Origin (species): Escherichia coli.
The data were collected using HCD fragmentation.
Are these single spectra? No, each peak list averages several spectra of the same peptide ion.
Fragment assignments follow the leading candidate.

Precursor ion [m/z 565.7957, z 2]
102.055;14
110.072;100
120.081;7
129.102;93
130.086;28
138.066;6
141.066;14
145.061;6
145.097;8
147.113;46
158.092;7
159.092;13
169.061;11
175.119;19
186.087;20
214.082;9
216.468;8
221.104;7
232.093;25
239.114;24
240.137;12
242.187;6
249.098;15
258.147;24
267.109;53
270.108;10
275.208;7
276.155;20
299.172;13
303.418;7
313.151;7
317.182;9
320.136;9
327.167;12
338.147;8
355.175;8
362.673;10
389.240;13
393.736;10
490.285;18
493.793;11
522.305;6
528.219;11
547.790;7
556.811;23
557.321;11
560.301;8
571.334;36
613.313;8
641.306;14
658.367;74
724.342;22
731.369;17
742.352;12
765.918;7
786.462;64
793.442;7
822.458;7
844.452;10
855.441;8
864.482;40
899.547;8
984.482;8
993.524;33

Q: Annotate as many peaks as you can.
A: y(1) = 147.113 | y(2) = 276.155 | y(3) = 389.240 | y(4) = 490.285 | y(6) = 793.442 | y(7) = 864.482 | y(8) = 993.524 | b(2) = 267.109 | b(3) = 338.147 | b(4) = 528.219 | b(5) = 641.306 | b(6) = 742.352 | b(7) = 855.441 | b(8) = 984.482 | y(1)-18 = 129.102 | y(1)-17 = 130.086 | y(2)-18 = 258.147 | b(2)-18 = 249.098 | b(3)-18 = 320.136 | b(6)-18 = 724.342 | b(6)-18^2 = 362.673 | a(2) = 239.114 | a(5) = 613.313 | imm E = 102.055 | imm H = 110.072 | imm W = 159.092

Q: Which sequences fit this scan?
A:
#1 HEAW[+3.9949]ITLEK, 99%

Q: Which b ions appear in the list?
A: b2, b3, b4, b5, b6, b7 and b8.

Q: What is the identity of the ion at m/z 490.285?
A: m/z 490.285, ion y(4), the last 4 residues (TLEK), charge 1+.

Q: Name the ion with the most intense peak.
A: m/z 110.072 = imm H; the immonium ion of histidine.